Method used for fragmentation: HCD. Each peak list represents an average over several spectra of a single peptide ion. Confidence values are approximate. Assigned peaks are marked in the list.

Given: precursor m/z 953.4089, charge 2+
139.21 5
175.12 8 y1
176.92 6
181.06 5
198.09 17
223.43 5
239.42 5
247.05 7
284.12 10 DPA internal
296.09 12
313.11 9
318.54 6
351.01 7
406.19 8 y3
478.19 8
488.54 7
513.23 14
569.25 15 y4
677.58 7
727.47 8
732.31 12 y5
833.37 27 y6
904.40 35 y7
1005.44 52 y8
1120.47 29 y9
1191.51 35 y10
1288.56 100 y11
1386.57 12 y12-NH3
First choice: VTNM(cam)DPADTATYYC(cam)AR (0.98)
Matched intensity: 73%
Residues the ladder does not order: V1-D5, C14-A15